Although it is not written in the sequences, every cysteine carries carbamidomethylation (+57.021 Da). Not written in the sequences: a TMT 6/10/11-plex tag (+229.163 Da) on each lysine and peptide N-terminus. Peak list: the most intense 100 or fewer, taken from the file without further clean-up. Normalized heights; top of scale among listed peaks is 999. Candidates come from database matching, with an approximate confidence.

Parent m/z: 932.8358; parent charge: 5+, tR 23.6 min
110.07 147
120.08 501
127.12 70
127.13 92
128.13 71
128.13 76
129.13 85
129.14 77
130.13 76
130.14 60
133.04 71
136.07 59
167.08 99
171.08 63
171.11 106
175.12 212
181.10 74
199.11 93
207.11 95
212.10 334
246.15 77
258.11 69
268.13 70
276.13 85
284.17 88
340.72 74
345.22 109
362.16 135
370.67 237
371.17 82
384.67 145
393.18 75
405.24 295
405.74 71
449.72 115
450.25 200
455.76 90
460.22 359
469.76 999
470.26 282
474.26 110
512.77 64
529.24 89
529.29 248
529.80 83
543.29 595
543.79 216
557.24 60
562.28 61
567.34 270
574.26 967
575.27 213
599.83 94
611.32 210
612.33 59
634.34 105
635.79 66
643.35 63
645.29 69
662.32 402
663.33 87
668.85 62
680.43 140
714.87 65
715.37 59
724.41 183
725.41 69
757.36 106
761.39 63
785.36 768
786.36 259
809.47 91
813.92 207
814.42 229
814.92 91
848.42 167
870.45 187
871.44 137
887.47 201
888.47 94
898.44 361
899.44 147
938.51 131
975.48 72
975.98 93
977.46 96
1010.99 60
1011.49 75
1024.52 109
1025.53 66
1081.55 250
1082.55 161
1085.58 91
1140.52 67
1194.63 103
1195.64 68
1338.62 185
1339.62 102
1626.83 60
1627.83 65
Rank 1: DDNPNLPPFQRPEAEAM(ox)CTSFQENPTSFLGHYLHEVAR (confidence 99%)
Modified residues: oxidation on M17; Monoisotopic mass: 4659.1750 Da; Precursor error: -6.9 ppm; Bond coverage: 18 of 37; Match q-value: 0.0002; Neutral mass: 4659.143 Da
Annotation: 110.07 imm(H), 120.08 imm(F), 127.12 reporter, 127.13 reporter, 128.13 reporter, 128.13 reporter, 129.13 reporter, 129.14 reporter, 130.13 reporter, 130.14 reporter, 133.04 imm(C(cam)), 136.07 imm(Y), 171.11 int. LG, 175.12 y1, 181.10 int. PT-H2O, 199.11 int. PT, 212.10 int. NP, 246.15 y2, 258.11 int. QE, 276.13 int. FQ, 345.22 y3, 460.22 b2, 474.26 y4, 512.77 y8++, 557.24 b3-NH3, 574.26 b3, 575.27 b3 isotope, 611.32 y5, 612.33 y5 isotope, 714.87 y12++, 715.37 y12++ isotope, 724.41 y6, 725.41 y6 isotope, 757.36 a5, 785.36 b5, 786.36 b5 isotope, 813.92 y14++, 814.42 y14++ isotope, 814.92 y14++ 2nd isotope, 870.45 y7-NH3, 871.44 y7-NH3 isotope, 887.47 y7, 888.47 y7 isotope, 898.44 b6, 899.44 b6 isotope, 975.48 b15++, 975.98 b15++ isotope, 1010.99 b16++, 1011.49 b16++ isotope, 1024.52 y8, 1025.53 y8 isotope, 1081.55 y9, 1082.55 y9 isotope, 1194.63 y10, 1195.64 y10 isotope, 1626.83 y14, 1627.83 y14 isotope

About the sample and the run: Protease: trypsin. Spectra were acquired by HCD fragmentation.